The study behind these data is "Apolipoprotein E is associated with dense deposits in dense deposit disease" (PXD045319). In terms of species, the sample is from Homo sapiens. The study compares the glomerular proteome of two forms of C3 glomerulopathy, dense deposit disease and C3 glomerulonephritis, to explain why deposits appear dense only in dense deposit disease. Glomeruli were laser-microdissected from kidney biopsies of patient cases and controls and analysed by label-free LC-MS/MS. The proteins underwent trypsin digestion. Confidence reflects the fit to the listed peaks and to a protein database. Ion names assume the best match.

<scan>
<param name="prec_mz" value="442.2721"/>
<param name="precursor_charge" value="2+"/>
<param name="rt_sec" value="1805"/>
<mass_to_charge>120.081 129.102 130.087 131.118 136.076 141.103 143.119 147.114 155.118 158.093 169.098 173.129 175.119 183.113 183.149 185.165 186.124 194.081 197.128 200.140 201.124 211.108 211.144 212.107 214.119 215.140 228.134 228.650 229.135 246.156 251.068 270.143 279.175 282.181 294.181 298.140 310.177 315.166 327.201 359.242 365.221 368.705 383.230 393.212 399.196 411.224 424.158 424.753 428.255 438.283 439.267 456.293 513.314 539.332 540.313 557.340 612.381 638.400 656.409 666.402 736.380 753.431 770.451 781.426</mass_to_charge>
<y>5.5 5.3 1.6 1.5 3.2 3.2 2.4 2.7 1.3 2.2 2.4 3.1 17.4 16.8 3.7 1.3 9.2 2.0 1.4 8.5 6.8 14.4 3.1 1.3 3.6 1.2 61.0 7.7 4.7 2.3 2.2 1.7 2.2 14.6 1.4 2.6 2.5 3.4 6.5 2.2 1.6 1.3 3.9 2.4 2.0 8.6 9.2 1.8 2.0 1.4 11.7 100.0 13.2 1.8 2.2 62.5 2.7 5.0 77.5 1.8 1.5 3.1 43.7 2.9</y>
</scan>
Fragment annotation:
y1: 175.12
y2: 246.16
y3: 359.24
y4: 456.29
y4++: 228.65
y5: 557.34
y5++: 279.18
y6: 656.41
y7: 770.45
b2: 228.13
b3: 327.20
b4: 428.26
y1-NH3: 158.09
y4-H2O: 438.28
y4-NH3: 439.27
y5-H2O: 539.33
y5-NH3: 540.31
y7-NH3: 753.43
b2-NH3: 211.11
b3-NH3: 310.18
b4-NH3: 411.22
a2: 200.14
VT-CO internal: 173.13
VT-H2O internal: 183.11
PL-CO internal: 183.15
NV-CO internal: 186.12
VT internal: 201.12
PL internal: 211.14
NV internal: 214.12
PLA internal: 282.18
NVT internal: 315.17
TPLA internal: 383.23
Assignment: LNVTPLAR
Reliability: 99%
Error: +1.1 ppm
Share of listed intensity explained: 84%
Bonds covered: 7 of 7
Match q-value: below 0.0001
Precursor neutral mass: 882.530 Da
Order not fixed by the main ion series: none